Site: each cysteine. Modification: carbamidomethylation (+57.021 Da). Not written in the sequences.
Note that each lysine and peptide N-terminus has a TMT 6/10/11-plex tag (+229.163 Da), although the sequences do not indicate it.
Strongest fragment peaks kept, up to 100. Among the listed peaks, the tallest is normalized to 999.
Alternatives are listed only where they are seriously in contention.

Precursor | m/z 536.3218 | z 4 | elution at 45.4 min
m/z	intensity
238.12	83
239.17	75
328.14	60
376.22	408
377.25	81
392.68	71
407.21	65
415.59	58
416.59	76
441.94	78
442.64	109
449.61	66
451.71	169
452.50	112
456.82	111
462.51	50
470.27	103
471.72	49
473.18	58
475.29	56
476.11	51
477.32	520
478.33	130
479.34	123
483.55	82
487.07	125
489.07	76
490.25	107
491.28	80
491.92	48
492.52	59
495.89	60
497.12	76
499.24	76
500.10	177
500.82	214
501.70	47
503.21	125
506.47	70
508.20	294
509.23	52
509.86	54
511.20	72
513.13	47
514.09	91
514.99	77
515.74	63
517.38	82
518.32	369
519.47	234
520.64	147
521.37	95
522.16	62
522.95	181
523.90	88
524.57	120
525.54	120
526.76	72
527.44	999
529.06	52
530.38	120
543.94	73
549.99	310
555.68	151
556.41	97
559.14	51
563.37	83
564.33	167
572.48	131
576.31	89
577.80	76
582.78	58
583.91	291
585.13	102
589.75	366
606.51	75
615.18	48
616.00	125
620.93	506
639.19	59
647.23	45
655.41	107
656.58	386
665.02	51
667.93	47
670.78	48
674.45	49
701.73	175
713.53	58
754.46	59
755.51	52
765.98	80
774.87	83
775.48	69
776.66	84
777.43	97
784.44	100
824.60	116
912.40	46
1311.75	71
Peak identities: y2 (477.32), b9^2 (620.93), y1 (376.22), b10^2 (656.58), y8^2 (508.20), y7^2 (451.71), b8^2 (564.33), y9^2 (572.48), y2 M+1 (478.33), y10^2 (616.00), b14-18^2 (824.60), b4 (655.41), b5 (784.44), a3 (556.41), y3 (576.31), b13-18^2 (774.87), y1 M+1 (377.25), b10 (1311.75), b6 (912.40)
Likeliest peptide: IQIAEQSQLAPASVTK
ID confidence: 99%
PTMs: only the fixed ones
Molecular formula: C89[13C]8H166N22[15N]2O29
Mass error: +5.6 ppm
Intensity explained: 29%
Protein: N-acetylglucosamine repressor (nagC, P0AF22)
Protein's organism: Escherichia coli

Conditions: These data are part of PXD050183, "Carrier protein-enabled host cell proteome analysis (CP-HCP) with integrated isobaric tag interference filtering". Material from Escherichia coli was analysed. Sample conditions: strain: DH5-alpha; material: cell lysate digest; medium: LB broth. The proteins were cleaved with trypsin. Measured on Orbitrap Fusion (CID). Fragment masses are of low resolution, good to about 0.5 m/z.